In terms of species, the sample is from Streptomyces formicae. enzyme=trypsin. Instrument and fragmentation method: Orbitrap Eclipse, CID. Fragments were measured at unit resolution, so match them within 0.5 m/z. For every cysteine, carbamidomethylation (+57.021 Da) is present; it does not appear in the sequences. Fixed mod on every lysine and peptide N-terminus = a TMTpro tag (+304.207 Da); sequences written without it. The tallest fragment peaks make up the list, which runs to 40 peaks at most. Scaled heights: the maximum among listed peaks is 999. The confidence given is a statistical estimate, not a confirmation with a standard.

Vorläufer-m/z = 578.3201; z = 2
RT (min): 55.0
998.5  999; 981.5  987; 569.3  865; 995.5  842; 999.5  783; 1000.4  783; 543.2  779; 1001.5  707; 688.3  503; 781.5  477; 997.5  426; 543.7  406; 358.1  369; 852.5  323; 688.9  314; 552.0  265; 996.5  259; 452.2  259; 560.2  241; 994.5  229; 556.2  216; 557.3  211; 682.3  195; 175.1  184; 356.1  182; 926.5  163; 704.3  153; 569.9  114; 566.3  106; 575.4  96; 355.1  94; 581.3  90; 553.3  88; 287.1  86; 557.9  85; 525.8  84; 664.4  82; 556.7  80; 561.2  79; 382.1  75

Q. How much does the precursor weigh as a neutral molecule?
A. 1154.626 Da; that is (m/z − 1.00728) times 2.

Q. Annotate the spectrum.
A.
175.1,y1
287.1,y2-NH3
358.1,y3-NH3
452.2,b1
553.3,a2
569.3,parent-H2O++
575.4,y5
581.3,b2
664.4,b3-H2O
682.3,b3
704.3,y6
781.5,b4
852.5,b5
981.5,b6

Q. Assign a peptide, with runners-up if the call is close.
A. FETVAER, very high

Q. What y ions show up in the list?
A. y1, y5 and y6.